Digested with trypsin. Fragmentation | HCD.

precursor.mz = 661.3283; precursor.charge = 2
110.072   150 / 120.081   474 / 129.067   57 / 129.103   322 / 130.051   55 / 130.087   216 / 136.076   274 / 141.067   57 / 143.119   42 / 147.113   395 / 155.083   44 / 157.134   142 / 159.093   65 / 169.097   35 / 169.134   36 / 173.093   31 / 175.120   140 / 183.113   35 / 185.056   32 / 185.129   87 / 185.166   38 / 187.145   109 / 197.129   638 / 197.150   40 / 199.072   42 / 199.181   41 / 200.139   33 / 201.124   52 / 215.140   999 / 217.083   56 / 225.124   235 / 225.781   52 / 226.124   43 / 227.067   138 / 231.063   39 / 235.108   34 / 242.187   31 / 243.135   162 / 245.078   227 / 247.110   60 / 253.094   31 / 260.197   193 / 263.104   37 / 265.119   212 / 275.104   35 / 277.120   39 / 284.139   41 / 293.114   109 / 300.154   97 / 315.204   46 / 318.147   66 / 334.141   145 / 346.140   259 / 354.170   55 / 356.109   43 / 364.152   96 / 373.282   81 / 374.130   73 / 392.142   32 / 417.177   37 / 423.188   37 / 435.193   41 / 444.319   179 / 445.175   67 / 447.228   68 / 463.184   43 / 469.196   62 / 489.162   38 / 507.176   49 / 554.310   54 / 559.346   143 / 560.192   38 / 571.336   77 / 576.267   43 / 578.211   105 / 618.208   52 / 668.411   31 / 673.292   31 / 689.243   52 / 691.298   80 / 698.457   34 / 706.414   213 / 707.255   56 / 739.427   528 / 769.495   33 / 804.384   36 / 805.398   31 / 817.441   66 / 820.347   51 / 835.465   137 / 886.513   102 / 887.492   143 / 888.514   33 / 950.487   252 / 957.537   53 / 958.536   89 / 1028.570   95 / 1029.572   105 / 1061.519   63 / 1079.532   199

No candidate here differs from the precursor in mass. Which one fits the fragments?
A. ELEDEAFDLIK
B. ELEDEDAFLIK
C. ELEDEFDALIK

Selected: C, ELEDEFDALIK. Counting the matched b and y ions gives 8 for A, 8 for B and 10 for C.

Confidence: 99%
Labelled peaks: [(120.081, "immonium F"), (129.103, "y1-H2O"), (130.087, "y1-NH3"), (147.113, "y1"), (215.140, "a2"), (225.124, "b2-H2O"), (242.187, "y2-H2O"), (243.135, "b2"), (260.197, "y2"), (300.154, "internal-DAL"), (334.141, "internal-FDA"), (354.170, "b3-H2O"), (373.282, "y3"), (444.319, "y4"), (447.228, "internal-FDAL"), (463.184, "internal-EFDA"), (469.196, "b4-H2O"), (507.176, "internal-DEFD"), (559.346, "y5"), (706.414, "y6"), (817.441, "y7-H2O"), (835.465, "y7"), (950.487, "y8"), (1061.519, "y9-H2O"), (1079.532, "y9")]
Likely interfering peptide: EYAAFPAPWLR (2+, m/z 660.84): y1 175.120, b2 293.114, b3 364.152, y4 571.336, y6 739.427, y8 957.537, y9 1028.570